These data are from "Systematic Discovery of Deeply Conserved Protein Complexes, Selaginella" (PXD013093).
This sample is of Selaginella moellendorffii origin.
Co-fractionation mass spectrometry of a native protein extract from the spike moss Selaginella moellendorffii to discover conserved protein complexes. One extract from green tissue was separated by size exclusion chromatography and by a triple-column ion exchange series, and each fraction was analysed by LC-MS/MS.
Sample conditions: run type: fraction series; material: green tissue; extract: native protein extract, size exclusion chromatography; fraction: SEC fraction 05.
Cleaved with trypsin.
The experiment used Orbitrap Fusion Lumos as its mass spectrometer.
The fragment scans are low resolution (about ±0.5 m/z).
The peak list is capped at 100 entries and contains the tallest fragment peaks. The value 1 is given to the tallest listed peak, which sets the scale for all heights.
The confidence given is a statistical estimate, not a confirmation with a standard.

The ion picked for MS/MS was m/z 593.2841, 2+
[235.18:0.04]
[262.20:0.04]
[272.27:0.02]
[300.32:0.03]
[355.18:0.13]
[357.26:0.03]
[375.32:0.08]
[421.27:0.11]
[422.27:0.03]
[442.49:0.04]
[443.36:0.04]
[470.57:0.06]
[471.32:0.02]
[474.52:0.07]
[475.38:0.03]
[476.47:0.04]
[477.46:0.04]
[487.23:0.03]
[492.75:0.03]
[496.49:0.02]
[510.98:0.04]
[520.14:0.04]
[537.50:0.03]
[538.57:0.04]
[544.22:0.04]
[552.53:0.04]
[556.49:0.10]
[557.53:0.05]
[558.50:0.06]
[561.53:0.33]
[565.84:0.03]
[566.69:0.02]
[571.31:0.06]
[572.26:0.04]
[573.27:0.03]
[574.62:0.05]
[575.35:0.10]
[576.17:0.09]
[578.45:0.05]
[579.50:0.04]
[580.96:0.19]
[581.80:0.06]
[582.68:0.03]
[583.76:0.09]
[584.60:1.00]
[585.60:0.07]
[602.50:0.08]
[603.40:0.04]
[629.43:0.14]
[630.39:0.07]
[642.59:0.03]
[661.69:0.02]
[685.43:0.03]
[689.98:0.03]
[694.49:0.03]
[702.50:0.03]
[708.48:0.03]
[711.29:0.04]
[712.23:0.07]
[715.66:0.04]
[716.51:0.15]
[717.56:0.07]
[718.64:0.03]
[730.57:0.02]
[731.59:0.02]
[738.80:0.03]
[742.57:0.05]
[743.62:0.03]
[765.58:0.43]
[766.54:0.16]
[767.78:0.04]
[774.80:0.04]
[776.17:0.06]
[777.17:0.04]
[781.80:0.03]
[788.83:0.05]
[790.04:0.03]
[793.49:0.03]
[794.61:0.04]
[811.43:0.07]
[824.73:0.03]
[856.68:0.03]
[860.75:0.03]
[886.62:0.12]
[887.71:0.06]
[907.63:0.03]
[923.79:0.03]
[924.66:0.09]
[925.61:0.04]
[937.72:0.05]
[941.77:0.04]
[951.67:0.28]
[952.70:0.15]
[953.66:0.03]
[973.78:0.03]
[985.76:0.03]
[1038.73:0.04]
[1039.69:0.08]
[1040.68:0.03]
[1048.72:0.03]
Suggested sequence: M[+15.9949]SWYQVLDK
Probability: 99%
Modified residues: oxidation on M1; Precursor error: +0.0 ppm; Explained intensity: 42%; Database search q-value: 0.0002; Taxon: Selaginella moellendorffii; Observed mass: 1184.554 Da; Order not fixed by the main ion series: none
Assignments: 235.18 b2, 262.20 y2, 375.32 y3, 421.27 b3, 422.27 b3 isotope, 474.52 y4, 475.38 y4 isotope, 584.60 prec-H2O 2+, 602.50 y5, 603.40 y5 isotope, 694.49 b5-H2O, 765.58 y6, 766.54 y6 isotope, 793.49 b6-H2O, 811.43 b6, 907.63 b7-NH3, 924.66 b7, 925.61 b7 isotope, 951.67 y7, 952.70 y7 isotope, 1038.73 y8, 1039.69 b8, 1040.68 b8 isotope